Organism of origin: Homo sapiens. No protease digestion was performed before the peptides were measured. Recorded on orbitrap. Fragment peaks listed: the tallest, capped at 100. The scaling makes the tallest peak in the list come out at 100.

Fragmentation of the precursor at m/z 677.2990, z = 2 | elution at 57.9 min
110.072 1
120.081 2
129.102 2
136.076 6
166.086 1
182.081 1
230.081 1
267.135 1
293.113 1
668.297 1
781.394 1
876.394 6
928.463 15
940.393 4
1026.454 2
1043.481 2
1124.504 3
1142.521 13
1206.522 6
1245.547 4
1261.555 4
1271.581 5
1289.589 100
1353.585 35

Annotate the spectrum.
y_1 +F = 166.086 | y_2 +T = 267.135 | y_7 = 928.463 | y_8 +D = 1043.481 | b_7 = 940.393 | y_8-17 = 1026.454 | b_7-64 = 876.394 | b_9-64 = 1124.504 | precursor-18^2 = 668.297 | precursor = 1353.585 | immonium F = 120.081 | immonium Y = 136.076

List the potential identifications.
YM[Oxidation]DSRRDFTF (0.99)

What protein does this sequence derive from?
Lysosomal alpha-glucosidase (GAA, P10253), residues 407 to 416.

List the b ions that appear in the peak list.
b7.

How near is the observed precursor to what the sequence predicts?
m/z calculated: 677.2982. Resulting error: +1.1 ppm.